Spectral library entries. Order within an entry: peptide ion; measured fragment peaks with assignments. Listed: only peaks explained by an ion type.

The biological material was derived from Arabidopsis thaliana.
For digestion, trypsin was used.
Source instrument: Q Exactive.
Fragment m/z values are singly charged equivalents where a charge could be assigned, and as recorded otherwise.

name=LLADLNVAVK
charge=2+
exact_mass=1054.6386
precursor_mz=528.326
m/z | 相対強度 | 帰属
---: | ---: | ---:
129.102 | 314 | y1-18
147.113 | 444 | y1
185.128 | 174 | int. LA
199.180 | 5557 | a2
227.175 | 1329 | b2
317.217 | 526 | y3
643.411 | 1820 | y6
758.438 | 1620 | y7
829.475 | 10000 | y8
942.558 | 1844 | y9
ID confidence: 0.99

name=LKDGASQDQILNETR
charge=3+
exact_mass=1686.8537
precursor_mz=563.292
m/z | 相対強度 | 帰属
---: | ---: | ---:
175.119 | 338 | y1
244.092 | 791 | int. QD
276.166 | 1506 | y2
331.124 | 306 | int. SQD
405.208 | 432 | y3
408.196 | 306 | b8^2
472.227 | 341 | b9^2
519.251 | 5083 | y4
632.334 | 10000 | y5
700.362 | 277 | b7
745.416 | 2637 | y6
943.442 | 1550 | b9
1056.530 | 1050 | b10
ID confidence: 0.98